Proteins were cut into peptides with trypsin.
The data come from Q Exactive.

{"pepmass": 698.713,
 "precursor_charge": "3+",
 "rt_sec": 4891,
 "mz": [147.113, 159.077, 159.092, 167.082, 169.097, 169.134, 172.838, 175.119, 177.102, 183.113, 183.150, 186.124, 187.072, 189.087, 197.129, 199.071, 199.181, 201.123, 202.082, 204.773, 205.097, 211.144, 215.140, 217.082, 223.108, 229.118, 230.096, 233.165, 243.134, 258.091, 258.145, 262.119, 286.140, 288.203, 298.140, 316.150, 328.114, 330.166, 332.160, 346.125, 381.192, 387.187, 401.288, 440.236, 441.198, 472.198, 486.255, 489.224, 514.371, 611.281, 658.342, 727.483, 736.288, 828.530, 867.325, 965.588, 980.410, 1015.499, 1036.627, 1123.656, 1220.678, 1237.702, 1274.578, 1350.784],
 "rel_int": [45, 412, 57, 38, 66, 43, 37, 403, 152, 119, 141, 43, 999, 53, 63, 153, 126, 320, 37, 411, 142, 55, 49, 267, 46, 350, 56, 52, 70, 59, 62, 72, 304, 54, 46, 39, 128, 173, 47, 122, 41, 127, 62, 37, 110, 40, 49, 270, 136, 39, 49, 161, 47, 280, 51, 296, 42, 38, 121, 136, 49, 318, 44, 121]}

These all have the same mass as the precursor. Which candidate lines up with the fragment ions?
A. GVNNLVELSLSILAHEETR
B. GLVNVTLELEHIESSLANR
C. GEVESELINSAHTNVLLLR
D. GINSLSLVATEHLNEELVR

Best fit: C
Matched fragment ions of the b and y series: 1 for A, 1 for B, 13 for C and 1 for D.

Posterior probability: 99%
Peak identities:
187.072,b2
159.077,a2
175.119,y1
229.118,EV internal
201.123,EV-CO internal
1237.702,y11
286.140,b3
965.588,y8
828.530,y7
217.082,ES internal
330.166,SEL internal
727.483,y6
199.071,ES-H2O internal
514.371,y4
1123.656,y10
328.114,ESE-H2O internal
346.125,ESE internal
1350.784,y12
1036.627,y9
243.134,EL internal
401.288,y3
258.145,a3
288.203,y2
189.087,ES-CO internal
215.140,EL-CO internal
1220.678,y11-NH3
298.140,VES-H2O internal
316.150,VES internal
202.082,NS internal